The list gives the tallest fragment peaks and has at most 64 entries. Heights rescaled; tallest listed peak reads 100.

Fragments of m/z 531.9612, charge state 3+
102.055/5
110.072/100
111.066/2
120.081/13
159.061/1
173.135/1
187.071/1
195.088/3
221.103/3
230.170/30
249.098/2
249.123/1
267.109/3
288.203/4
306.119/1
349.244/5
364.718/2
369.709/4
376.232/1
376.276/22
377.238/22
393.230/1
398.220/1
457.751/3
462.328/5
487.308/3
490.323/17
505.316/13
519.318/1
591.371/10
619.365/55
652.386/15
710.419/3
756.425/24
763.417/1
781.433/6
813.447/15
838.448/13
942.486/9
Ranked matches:
- (+229.16)-FIEHGEFEK(+229.16): secure, 99%
Monoisotopic mass: 1592.8604 Da; Precursor error: +0.8 ppm; Matched intensity: 94%; Bond coverage: 8 of 8; Order not shown by the fragments: none
Labelled peaks: 376.276 is y1 | 505.316 is y2 | 652.386 is y3 | 781.433 is y4 | 838.448 is y5 | 377.238 is b1 | 490.323 is b2 | 619.365 is b3 | 756.425 is b4 | 813.447 is b5 | 942.486 is b6 | 487.308 is y2-H2O | 763.417 is y4-H2O | 369.709 is b4-H2O^2 | 398.220 is b5-H2O^2 | 349.244 is a1 | 462.328 is a2 | 591.371 is a3 | 187.071 is internal-GE | 195.088 is internal-HG | 249.098 is internal-EH-H2O | 267.109 is internal-EH | 102.055 is E immonium | 110.072 is H immonium | 120.081 is F immonium | 230.170 is cleaved tag

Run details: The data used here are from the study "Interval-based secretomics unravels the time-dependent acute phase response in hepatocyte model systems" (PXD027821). Material from Homo sapiens was analysed. The sample: material: secretome (cell culture supernatant). Protease: trypsin. Which instrument? Q Exactive.